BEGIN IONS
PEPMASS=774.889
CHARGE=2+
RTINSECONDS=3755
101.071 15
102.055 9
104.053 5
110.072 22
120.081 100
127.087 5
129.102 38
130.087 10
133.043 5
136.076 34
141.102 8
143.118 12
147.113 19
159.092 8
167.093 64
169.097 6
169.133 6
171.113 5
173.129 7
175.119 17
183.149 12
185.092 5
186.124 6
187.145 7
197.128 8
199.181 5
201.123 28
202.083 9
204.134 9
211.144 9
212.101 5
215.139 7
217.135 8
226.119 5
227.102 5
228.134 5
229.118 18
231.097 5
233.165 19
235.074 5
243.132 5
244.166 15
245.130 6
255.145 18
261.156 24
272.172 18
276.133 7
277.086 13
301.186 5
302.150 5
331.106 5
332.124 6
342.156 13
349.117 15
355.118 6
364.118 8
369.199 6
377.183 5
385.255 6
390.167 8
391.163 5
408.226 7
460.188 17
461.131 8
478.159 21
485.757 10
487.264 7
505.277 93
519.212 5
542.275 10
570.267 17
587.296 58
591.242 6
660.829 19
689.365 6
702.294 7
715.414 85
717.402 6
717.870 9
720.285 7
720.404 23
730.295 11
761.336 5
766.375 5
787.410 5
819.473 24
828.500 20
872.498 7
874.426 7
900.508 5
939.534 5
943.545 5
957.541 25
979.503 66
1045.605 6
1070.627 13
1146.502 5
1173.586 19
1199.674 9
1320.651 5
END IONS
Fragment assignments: 110.072 H immonium, 120.081 F immonium, 133.043 C(cam) immonium, 175.119 y1, 201.123 a2, 229.118 b2, 255.145 y2-NH3, 272.172 y2, 385.255 y3, 542.275 a4, 570.267 b4, 587.296 y9 2+, 660.829 y10 2+, 720.404 y6, 730.295 b5, 766.375 p-NH3 2+, 819.473 y7, 979.503 y8, 1146.502 b9-H2O, 1173.586 y9, 1320.651 y10
Peptide call: DLFH[Carbamidomethyl]C[Carbamidomethyl]VSFTLPR
Confidence: fairly high, 90%
Elemental formula: C70H105N19O19S
Calculated mass: 1547.7555 Da
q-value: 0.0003
Precursor neutral mass: 1547.763 Da

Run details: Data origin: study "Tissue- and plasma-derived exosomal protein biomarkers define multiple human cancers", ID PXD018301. The study's record names Homo sapiens and Mus musculus. Sample details: strain: 4T1 (breast cancer cell line); material: exosomes from cell culture supernatant; extract: sequential ultracentrifugation, tryptic digest. The enzyme used for digestion was trypsin. Which fragmentation method? HCD.